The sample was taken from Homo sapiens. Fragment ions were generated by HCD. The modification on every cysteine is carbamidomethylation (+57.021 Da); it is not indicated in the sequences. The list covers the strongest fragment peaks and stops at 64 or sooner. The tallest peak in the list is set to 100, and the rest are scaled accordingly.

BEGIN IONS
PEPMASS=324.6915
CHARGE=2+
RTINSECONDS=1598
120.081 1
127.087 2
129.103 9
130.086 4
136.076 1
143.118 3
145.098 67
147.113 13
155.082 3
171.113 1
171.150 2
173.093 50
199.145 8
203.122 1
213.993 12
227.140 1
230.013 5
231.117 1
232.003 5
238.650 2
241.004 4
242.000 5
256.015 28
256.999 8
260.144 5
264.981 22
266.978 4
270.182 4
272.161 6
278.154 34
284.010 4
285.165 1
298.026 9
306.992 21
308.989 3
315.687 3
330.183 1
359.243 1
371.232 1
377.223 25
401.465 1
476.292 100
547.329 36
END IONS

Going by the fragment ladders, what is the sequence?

The precursor has m/z 324.6915 and charge 2+, which gives a neutral mass of 647.368 Da.

In the y series, reading runs from the C-terminus and begins at water plus a proton (19.018):
y1 147.113: +128.095 = K
y2 278.154: +131.041 = M
y3 377.223: +99.069 = V
y4 476.292: +99.069 = V
y5 547.329: +71.037 = A
What is left from the last y ion to MH+: 101.05 = T

b series (read from the N-terminus; start 1.007, a proton):
b2 173.093: +172.086 = a gap consistent with A + T
b3 272.161: +99.068 = V
b4 371.232: +99.071 = V
Between the last b ion and the whole peptide (MH+ - H2O): 259.13 = a gap consistent with K + M

Matched peptide: TAVVMK. Calculated mass: 647.368 Da.

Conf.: 98%
Peaks accounted for:
476.292	y4
145.098	a2
173.093	b2
547.329	y5
278.154	y2
377.223	y3
147.113	y1
129.103	y1-H2O
199.145	internal-VV
272.161	b3
260.144	y2-H2O
270.182	internal-AVV
130.086	y1-NH3
315.687	precursor-H2O++
143.118	internal-AV-CO
155.082	b2-H2O
171.150	internal-VV-CO
238.650	y4++
171.113	internal-AV
203.122	internal-VM-CO
371.232	b4
231.117	internal-VM
330.183	internal-VVM